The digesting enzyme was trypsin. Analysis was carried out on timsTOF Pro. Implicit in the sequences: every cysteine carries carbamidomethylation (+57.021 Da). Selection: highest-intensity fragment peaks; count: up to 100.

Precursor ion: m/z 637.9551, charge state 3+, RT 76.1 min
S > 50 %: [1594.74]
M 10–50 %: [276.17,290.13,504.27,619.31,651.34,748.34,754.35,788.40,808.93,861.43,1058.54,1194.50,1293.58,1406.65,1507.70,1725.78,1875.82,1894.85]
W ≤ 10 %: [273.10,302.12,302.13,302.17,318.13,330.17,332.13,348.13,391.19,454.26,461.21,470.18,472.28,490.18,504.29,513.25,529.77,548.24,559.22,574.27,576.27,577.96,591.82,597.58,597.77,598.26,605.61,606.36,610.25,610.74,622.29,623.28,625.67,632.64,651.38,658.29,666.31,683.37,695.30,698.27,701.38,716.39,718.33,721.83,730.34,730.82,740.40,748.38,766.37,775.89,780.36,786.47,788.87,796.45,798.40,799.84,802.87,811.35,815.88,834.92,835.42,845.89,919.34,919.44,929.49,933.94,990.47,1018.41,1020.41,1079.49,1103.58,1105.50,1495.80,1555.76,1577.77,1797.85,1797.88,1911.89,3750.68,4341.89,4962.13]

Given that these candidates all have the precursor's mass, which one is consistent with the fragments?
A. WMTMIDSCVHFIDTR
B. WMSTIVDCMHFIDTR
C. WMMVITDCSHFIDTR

B
Matched ions (b and y): 8 for A, 16 for B and 9 for C.

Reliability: 99%
Ions assigned: 276.17 is y2, 290.13 is a2, 302.17 is int(STI), 318.13 is b2, 330.17 is int(IDT), 391.19 is y3, 504.27 is y4, 513.25 is int(HFID), 597.77 is y9²⁺, 651.34 is y5, 754.35 is y12²⁺, 788.40 is y6, 788.87 is y13-H2O²⁺, 919.44 is y7, 1079.49 is y8, 1194.50 is y9, 1293.58 is y10, 1406.65 is y11, 1507.70 is y12, 1594.74 is y13, 1725.78 is y14